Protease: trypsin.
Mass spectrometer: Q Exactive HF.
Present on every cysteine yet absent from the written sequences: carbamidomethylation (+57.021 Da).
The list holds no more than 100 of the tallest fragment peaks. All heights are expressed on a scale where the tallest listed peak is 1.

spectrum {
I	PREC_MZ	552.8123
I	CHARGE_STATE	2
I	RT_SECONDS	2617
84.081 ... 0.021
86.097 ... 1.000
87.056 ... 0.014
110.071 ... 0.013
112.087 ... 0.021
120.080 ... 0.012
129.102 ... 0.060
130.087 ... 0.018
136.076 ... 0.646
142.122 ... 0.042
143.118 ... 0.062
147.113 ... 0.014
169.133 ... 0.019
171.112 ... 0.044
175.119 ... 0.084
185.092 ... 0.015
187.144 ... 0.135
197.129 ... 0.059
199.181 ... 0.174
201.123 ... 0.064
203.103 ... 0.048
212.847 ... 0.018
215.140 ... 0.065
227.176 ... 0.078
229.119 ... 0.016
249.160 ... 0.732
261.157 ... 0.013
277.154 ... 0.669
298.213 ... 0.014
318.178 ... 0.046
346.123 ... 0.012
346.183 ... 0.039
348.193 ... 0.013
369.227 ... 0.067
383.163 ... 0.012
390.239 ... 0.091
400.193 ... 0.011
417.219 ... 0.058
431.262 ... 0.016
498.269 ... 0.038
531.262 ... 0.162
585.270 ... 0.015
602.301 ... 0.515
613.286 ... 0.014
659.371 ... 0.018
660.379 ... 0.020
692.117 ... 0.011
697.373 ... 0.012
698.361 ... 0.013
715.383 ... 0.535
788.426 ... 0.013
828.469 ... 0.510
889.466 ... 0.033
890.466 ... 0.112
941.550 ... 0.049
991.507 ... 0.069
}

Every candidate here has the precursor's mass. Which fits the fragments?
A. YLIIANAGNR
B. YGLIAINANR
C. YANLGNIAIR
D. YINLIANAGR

(A)

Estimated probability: 99%
Fragment annotation: [(86.097, "imm. L/I"), (87.056, "imm. N"), (112.087, "imm. R-NH3"), (136.076, "imm. Y"), (175.119, "y(1)"), (199.181, "int. LI-CO"), (227.176, "int. LI"), (249.160, "a(2)"), (277.154, "b(2)"), (298.213, "int. IIA"), (346.183, "y(3)"), (390.239, "b(3)"), (400.193, "y(4)-NH3"), (417.219, "y(4)"), (531.262, "y(5)"), (585.270, "y(6)-NH3"), (602.301, "y(6)"), (698.361, "y(7)-NH3"), (715.383, "y(7)"), (828.469, "y(8)"), (941.550, "y(9)")]